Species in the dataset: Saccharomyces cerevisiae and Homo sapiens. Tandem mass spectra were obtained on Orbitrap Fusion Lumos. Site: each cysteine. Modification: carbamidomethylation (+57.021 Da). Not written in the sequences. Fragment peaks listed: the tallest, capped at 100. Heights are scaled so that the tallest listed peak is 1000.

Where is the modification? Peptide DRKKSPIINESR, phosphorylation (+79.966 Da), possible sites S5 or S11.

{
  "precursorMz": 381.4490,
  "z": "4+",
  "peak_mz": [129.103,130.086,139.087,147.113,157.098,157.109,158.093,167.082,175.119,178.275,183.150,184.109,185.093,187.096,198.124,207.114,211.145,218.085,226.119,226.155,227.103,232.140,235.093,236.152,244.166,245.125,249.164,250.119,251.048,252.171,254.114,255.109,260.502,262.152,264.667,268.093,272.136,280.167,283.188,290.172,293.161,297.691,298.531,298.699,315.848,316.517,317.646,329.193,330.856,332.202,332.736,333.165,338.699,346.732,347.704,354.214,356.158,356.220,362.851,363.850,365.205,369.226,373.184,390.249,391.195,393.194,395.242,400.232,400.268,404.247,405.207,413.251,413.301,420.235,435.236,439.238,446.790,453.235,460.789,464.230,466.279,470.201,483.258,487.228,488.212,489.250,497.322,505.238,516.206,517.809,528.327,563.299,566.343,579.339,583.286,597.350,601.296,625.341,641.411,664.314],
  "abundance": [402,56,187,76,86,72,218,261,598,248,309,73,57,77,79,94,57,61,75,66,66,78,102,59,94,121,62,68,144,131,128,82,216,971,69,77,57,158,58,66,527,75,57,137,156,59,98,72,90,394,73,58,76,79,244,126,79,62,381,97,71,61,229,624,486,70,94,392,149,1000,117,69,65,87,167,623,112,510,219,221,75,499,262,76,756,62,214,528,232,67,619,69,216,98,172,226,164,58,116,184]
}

Judged by y2 at 262.152, b7(2+) at 453.235 and y4 at 505.238, the fit is to S5 and not to S11. It sits on S5: DRKKS(+79.97)PIINESR.

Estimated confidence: high, 99%
Ion assignments: y1 at 175.119; y2 at 262.152; y3 at 391.195; y4 at 505.238; b2 at 272.136; b3 at 400.232; b4 at 528.327; b4(2+) at 264.667; b7(2+) at 453.235; y1-18 at 157.109; y1-17 at 158.093; y2-17 at 245.125; y3-18 at 373.184; y3-18(2+) at 187.096; y4-18 at 487.228; y4-17 at 488.212; y5-17 at 601.296; b2-17 at 255.109; b5-98 at 597.350; b6-98(2+) at 347.704; b7-98(2+) at 404.247; b8-98(2+) at 460.789; b9-98(2+) at 517.809; internal-PI-28 at 183.150; internal-PI at 211.145; internal-RKK at 413.301